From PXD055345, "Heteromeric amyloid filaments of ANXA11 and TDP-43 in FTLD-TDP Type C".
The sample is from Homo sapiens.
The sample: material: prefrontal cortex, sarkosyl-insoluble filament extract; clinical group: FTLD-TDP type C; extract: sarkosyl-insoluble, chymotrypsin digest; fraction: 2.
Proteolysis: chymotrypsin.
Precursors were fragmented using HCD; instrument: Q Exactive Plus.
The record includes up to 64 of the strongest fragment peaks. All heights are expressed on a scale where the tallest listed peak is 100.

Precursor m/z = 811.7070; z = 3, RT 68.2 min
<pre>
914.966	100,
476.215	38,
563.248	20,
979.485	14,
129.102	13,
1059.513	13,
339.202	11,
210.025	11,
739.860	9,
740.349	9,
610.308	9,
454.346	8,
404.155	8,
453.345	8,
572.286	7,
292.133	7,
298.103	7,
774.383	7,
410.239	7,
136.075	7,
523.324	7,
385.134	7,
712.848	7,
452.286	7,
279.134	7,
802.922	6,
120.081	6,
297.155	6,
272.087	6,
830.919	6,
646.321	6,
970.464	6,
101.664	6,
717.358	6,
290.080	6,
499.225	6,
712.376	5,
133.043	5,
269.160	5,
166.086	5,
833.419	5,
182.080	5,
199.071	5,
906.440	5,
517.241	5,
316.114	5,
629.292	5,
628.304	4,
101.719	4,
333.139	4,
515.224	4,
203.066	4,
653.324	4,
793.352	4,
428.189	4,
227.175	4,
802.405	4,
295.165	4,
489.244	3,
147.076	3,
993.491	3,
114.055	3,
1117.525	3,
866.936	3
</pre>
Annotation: 182.08 (y1), 653.32 (y11^2+), 717.36 (y12^2+), 774.38 (y13^2+), 830.92 (y14^2+), 914.97 (y16^2+), 979.49 (y17^2+), 1059.51 (y18^2+), 114.06 (b1), 316.11 (b3), 298.10 (b3-H2O), 1117.53 (b20-H2O^2+), 133.04 (immonium C(cam)), 136.08 (immonium Y)
Potential peptides:
#1 (+42.01)-ASDC(+57.02)EPALNQAEGRNPTLERY: highly likely
Modified residues: acetylation on the N-terminus and carbamidomethylation on C4
Formula: C100H157N31O38S
Theoretical neutral mass: 2432.1027 Da
Precursor mass error: -1.4 ppm
Explained intensity: 35%
Protein's organism: Homo sapiens
Stretches of unproven order: S2-D3, P6-A7, A11-R20